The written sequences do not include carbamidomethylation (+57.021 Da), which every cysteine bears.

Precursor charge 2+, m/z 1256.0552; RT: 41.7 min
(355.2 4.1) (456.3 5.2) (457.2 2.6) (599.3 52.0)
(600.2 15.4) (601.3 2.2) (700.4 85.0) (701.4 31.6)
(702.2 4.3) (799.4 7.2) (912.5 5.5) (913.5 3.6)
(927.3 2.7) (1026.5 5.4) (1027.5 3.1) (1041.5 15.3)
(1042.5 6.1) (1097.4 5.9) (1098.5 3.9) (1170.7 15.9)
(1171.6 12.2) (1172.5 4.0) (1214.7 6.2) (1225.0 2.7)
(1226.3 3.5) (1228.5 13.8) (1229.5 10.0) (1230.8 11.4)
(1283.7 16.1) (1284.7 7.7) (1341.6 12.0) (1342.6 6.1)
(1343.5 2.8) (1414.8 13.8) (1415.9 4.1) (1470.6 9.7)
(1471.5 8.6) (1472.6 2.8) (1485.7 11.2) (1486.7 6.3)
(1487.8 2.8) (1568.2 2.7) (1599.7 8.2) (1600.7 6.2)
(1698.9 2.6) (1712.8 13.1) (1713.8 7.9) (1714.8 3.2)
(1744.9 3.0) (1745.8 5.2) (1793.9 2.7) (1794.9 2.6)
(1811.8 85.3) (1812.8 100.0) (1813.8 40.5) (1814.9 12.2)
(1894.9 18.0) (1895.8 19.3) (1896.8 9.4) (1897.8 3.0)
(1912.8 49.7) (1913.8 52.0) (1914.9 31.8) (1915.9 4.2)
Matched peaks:
* 599.3 = y5
* 700.4 = y6 +T
* 799.4 = y7 +V
* 912.5 = y8 +L
* 1041.5 = y9 +E
* 1170.7 = y10 +E
* 1283.7 = y11 +L
* 1414.8 = y12 +M
* 1485.7 = y13 +A
* 1744.9 = y15 +CV
* 927.3 = b7
* 1026.5 = b8 +V
* 1097.4 = b9 +A
* 1228.5 = b10 +M
* 1341.6 = b11 +L
* 1470.6 = b12 +E
* 1599.7 = b13 +E
* 1712.8 = b14 +L
* 1811.8 = b15 +V
* 1912.8 = b16 +T
* 355.2 = y3-H2O
* 1793.9 = b15-H2O
* 1894.9 = b16-H2O
* 600.2 = y5+i
* 701.4 = y6+i
* 913.5 = y8+i
* 1027.5 = b8+i
* 1042.5 = y9+i
* 1098.5 = b9+i
* 1171.6 = y10+i
* 1229.5 = b10+i
* 1284.7 = y11+i
* 1342.6 = b11+i
* 1415.9 = y12+i
* 1471.5 = b12+i
* 1486.7 = y13+i
* 1600.7 = b13+i
* 1713.8 = b14+i
* 1812.8 = b15+i
* 1895.8 = b16-H2O+i
* 1913.8 = b16+i
Best match: IMDYDECVAMLEELVTPEQPE
How sure: 0.99
Lower-ranked matches: n/a
Mods: only the fixed ones
Molecular formula: C107H167N23O40S3
Theoretical neutral mass: 2510.0903 Da
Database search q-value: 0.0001
Measured neutral mass: 2510.096 Da

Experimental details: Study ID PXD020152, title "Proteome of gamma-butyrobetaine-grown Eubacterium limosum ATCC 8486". Sample organism: Eubacterium limosum. Sample conditions: strain: ATCC 8486; genome: CP019962.1; material: cells; treatment: gamma-butyrobetaine as growth substrate; dose: 50 mM; medium: defined anaerobic low salt medium. Peptides were produced with trypsin as the protease. Data acquired on Orbitrap Fusion. Expect fragment mass errors of up to 0.5 m/z.